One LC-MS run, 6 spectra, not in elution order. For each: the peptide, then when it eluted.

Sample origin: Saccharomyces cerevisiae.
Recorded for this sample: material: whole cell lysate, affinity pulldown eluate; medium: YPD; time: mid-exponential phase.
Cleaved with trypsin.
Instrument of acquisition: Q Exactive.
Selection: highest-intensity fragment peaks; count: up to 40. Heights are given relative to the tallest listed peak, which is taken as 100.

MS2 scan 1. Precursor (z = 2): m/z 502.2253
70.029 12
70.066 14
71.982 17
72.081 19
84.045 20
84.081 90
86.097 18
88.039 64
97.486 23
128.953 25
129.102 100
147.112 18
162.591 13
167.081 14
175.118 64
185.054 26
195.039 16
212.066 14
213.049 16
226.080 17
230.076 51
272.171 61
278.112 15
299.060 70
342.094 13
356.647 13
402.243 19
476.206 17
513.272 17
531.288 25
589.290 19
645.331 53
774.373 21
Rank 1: DNENENLR (prob. 99%)
Fragment ions: [(175.12, "y1"), (88.04, "a1"), (645.33, "y5"), (230.08, "b2"), (531.29, "y4"), (774.37, "y6"), (84.05, "imm E-18"), (402.24, "y3"), (86.10, "imm L/I"), (513.27, "y4-18"), (213.05, "b2-17"), (212.07, "b2-18"), (342.09, "b3-17")]
Retention time: 25.6 min

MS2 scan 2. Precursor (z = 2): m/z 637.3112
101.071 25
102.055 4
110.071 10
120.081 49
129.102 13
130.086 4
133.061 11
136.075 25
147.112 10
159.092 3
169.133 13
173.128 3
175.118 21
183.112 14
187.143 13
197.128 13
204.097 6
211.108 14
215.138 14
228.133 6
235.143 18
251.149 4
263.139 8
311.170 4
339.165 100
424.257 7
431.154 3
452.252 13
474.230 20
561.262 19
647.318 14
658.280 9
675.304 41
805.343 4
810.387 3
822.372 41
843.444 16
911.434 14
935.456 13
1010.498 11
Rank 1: (pyro)-QVQLFNSPSDR (prob. 99%)
Fragment ions: [(339.17, "b3"), (120.08, "imm F"), (822.37, "y7"), (675.30, "y6"), (101.07, "imm Q"), (175.12, "y1"), (474.23, "y4"), (561.26, "y5"), (183.11, "a2"), (211.11, "b2"), (935.46, "y8"), (452.25, "b4"), (658.28, "y6-17"), (424.26, "a4"), (228.13, "int. VQ"), (311.17, "a3"), (805.34, "y7-17")]
Retention time: 107.1 min

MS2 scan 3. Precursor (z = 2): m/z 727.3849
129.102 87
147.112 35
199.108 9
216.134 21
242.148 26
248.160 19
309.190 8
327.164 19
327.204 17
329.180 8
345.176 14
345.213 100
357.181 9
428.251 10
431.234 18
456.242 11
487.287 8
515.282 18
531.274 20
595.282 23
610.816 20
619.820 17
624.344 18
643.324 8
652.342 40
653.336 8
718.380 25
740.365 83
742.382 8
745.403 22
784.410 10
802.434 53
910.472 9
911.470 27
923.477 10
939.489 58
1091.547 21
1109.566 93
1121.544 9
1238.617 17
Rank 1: SKEGLHGTLGEPTK (prob. 99%)
Fragment ions: [(345.21, "y3"), (1109.57, "b11"), (129.10, "y1-18"), (939.49, "y9"), (802.43, "y8"), (652.34, "b6"), (147.11, "y1"), (718.38, "p-18^2+"), (745.40, "y7"), (216.13, "b2"), (1091.55, "b11-18"), (531.27, "y5"), (610.82, "y12-18^2+"), (327.16, "b3-18"), (248.16, "y2"), (624.34, "a6"), (515.28, "b5"), (619.82, "y12^2+"), (1238.62, "y12"), (327.20, "y3-18"), (345.18, "b3"), (456.24, "y4-18"), (923.48, "b9"), (428.25, "int. KEGL"), (784.41, "y8-18"), (199.11, "b2-17"), (329.18, "int. GTLG"), (487.29, "a5")]
Retention time: 37.9 min

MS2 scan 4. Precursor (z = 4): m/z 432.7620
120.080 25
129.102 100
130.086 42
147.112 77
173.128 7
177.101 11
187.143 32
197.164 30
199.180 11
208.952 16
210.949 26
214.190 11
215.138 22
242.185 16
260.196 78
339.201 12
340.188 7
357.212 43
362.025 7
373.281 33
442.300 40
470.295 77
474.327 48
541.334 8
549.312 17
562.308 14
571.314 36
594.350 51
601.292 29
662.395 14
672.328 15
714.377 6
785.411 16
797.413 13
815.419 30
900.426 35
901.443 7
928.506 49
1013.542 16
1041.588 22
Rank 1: KIDLASIREDITLLK (prob. 99%)
Fragment ions: [(129.10, "y1-18"), (260.20, "y2"), (147.11, "y1"), (470.30, "b4"), (594.35, "y10^2+"), (474.33, "y4"), (357.21, "b3"), (130.09, "y1-17"), (442.30, "a4"), (571.31, "b10^2+"), (373.28, "y3"), (187.14, "y3^2+"), (215.14, "int. IT"), (242.19, "b2"), (562.31, "b10-18^2+"), (339.20, "b3-18"), (214.19, "a2"), (541.33, "b5"), (340.19, "b3-17")]
Retention time: 142.8 min

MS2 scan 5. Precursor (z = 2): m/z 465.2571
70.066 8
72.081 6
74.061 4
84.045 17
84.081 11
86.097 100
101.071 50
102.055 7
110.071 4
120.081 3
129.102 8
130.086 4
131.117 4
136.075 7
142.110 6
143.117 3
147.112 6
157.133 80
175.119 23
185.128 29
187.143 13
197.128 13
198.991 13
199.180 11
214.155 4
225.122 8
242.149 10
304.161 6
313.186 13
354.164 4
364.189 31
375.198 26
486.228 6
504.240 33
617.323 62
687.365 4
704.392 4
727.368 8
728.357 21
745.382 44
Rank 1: ALQLEAER (prob. 99%)
Fragment ions: [(86.10, "imm L/I"), (157.13, "a2"), (617.32, "y5"), (101.07, "imm Q"), (745.38, "y6"), (504.24, "y4"), (364.19, "y6-18^2+"), (185.13, "b2"), (375.20, "y3"), (175.12, "y1"), (728.36, "y6-17"), (84.05, "imm E-18"), (313.19, "b3"), (242.15, "int. LQ"), (727.37, "y6-18"), (102.06, "imm E"), (486.23, "y4-18"), (304.16, "y2"), (214.16, "int. LQ-28")]
Retention time: 53.7 min

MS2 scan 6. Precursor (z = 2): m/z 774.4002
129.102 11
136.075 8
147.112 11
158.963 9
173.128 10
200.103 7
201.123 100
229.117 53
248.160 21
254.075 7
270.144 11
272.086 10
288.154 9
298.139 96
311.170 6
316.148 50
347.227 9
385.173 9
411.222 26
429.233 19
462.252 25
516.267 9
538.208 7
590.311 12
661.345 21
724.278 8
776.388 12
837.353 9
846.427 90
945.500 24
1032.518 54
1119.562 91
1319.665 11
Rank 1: DLSLSSVANAQDVTK (prob. 99%)
Fragment ions: [(201.12, "a2"), (298.14, "b3-18"), (1119.56, "y11"), (846.43, "y8"), (1032.52, "y10"), (229.12, "b2"), (316.15, "b3"), (411.22, "b4-18"), (462.25, "y4"), (945.50, "y9"), (248.16, "y2"), (661.35, "y6"), (429.23, "b4"), (590.31, "y5"), (129.10, "y1-18"), (147.11, "y1"), (1319.67, "y13"), (347.23, "y3"), (516.27, "b5"), (288.15, "a3"), (200.10, "int. AQ")]
Retention time: 99.6 min